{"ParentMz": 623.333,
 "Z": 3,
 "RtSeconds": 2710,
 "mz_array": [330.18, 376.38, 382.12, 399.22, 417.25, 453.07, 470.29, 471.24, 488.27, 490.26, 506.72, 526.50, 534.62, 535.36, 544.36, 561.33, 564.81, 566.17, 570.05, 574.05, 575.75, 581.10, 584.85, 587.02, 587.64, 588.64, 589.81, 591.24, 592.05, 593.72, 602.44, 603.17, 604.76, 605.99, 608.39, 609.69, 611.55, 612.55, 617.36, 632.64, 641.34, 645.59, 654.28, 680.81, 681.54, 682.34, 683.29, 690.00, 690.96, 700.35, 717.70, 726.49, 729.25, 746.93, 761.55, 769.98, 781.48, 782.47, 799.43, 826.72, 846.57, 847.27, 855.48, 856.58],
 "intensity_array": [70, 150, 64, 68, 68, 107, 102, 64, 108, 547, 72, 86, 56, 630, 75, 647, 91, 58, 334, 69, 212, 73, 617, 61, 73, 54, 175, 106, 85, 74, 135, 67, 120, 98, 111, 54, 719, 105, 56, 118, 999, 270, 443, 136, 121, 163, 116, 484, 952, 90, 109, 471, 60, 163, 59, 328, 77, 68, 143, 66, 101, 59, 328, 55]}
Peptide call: ASGNSAVIVGHNAEANK[TMT6plex] (99%)
Modified residues: a TMT 6/10/11-plex tag on K17
Molecular formula: C75[13C]4H131N24[15N]O27
Backbone bonds with an ion: 12 of 16
Protein: 60S ribosomal protein L8-3 (PAPYR_2809, A0ABQ8UP62)
Position in protein: 622-638
Protein's organism: Paratrimastix pyriformis
Stretches of unproven order: A1-S2, G3-N4, H11-A13
Peak assignments: 330.18 is b4, 376.38 is y1, 399.22 is b5-H2O, 417.25 is b5, 488.27 is b6 or b11-H2O++, 490.26 is y2, 506.72 is y7++, 535.36 is y8++, 561.33 is y3, 584.85 is y9++, 589.81 is b13++, 641.34 is y10++, 654.28 is b14++, 680.81 is b15-H2O++, 690.00 is b15++, 690.96 is y11++, 700.35 is b8, 726.49 is y12++, 746.93 is b16++, 769.98 is y13++, 799.43 is b9, 846.57 is y15-H2O++, 855.48 is y15++

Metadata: Sample: Paratrimastix pyriformis. The protease here was trypsin. Data were collected with CID fragmentation on Orbitrap Fusion. Expect fragment mass errors of up to 0.5 m/z.